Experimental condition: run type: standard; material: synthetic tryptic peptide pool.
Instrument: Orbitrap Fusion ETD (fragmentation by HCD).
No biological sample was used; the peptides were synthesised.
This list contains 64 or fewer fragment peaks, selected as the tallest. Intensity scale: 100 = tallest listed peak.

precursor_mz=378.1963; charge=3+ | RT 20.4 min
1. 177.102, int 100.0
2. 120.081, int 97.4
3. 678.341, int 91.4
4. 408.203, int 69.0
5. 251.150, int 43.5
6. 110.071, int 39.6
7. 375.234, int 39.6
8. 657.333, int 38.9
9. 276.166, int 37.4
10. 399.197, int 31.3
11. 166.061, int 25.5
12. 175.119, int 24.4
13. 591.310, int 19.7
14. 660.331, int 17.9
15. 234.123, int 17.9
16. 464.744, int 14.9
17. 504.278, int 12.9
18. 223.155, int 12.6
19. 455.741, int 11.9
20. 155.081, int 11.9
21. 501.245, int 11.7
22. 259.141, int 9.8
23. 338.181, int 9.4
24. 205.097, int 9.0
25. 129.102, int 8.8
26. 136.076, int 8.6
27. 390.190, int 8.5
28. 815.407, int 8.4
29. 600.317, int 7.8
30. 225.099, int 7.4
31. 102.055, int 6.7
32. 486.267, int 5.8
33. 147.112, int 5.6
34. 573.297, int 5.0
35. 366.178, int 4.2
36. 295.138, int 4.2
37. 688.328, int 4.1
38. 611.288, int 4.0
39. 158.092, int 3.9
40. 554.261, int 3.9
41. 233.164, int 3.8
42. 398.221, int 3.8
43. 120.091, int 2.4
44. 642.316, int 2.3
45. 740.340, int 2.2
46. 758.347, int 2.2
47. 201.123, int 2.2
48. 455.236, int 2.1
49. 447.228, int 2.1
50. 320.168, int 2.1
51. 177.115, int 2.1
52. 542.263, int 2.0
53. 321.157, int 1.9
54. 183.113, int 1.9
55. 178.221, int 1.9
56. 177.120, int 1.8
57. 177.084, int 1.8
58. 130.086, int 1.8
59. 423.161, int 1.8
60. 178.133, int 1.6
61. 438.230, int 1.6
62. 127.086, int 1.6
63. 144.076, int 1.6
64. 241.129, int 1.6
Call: GFIHSSEVTR
Probability: 0.99
Mods: none
Monoisotopic mass: 1131.5673 Da
Share of listed intensity explained: 79%
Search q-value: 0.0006
Observed mass: 1131.567 Da
What each peak is: 102.055 (immonium E), 110.071 (immonium H), 120.081 (immonium F), 158.092 (y1-NH3+), 175.119 (y1+), 177.102 (a2+), 183.113 (internal VT-H2O), 201.123 (internal VT), 205.097 (b2+), 223.155 (internal IH-CO), 225.099 (internal HS), 251.150 (internal IH), 259.141 (y2-NH3+), 276.166 (y2+), 320.168 (internal IHS-H2O), 338.181 (internal IHS), 375.234 (y3+), 398.221 (internal FIH), 399.197 (y7-H2O++), 408.203 (y7++), 455.236 (b4+), 455.741 (y8-H2O++), 464.744 (y8++), 486.267 (y4-H2O+), 504.278 (y4+), 573.297 (y5-H2O+), 591.310 (y5+), 611.288 (b6-H2O+), 660.331 (y6-H2O+), 678.341 (y6+), 740.340 (b7-H2O+), 758.347 (b7+), 815.407 (y7+)